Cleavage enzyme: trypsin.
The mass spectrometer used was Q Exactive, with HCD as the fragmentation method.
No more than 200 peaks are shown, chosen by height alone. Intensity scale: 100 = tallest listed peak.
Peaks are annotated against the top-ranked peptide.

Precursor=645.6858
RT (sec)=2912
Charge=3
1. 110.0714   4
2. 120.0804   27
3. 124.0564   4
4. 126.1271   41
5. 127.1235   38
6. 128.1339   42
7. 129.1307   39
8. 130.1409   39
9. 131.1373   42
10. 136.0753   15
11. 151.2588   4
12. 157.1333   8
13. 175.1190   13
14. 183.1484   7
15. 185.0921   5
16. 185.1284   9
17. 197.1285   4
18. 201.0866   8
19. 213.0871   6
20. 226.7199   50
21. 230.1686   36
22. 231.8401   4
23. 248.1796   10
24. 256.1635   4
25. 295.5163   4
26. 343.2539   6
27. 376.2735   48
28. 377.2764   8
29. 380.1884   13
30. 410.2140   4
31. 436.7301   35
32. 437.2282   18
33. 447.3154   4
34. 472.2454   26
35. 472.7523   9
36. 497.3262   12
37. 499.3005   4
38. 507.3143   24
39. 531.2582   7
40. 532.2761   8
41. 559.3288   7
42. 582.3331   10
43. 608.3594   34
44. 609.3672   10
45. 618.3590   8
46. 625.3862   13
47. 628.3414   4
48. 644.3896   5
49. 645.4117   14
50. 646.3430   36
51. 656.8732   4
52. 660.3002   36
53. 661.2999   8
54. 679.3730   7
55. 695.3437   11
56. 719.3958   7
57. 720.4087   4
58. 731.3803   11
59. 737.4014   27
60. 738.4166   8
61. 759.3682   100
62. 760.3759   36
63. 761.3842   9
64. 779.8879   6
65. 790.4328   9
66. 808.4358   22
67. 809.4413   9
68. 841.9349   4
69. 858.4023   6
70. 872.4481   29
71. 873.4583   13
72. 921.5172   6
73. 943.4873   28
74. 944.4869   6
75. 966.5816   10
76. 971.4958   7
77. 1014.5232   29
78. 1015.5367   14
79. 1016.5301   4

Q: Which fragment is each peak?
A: y1+ = 376.2735, y2+ = 507.3143, y3+ = 608.3594, y4+ = 737.4014, y5+ = 808.4358, y6+ = 921.5172, b3+ = 531.2582, b4+ = 660.3002, b5+ = 759.3682, b6+ = 872.4481, b7+ = 943.4873, b8+ = 1014.5232, y4-H2O+ = 719.3958, y5-H2O+ = 790.4328, a5+ = 731.3803, internal-LA-CO = 157.1333, internal-LA = 185.1284, internal-AE = 201.0866, internal-LAA = 256.1635, whole tag = 230.1686, reporter ion = 126.1271, reporter ion = 127.1235, reporter ion = 128.1339, reporter ion = 129.1307, reporter ion = 130.1409, reporter ion = 131.1373, y1+ M+1 = 377.2764, y3+ M+1 = 609.3672, b4+ M+1 = 661.2999, y4-H2O+ M+1 = 720.4087, y4+ M+1 = 738.4166, b5+ M+1 = 760.3759, b5+ M+2 = 761.3842, y5+ M+1 = 809.4413, b6+ M+1 = 873.4583, b7+ M+1 = 944.4869, b8+ M+1 = 1015.5367, b8+ M+2 = 1016.5301

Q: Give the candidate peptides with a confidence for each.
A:
  (+229.16)-ADDEVLAALAETMK(+229.16) (99%)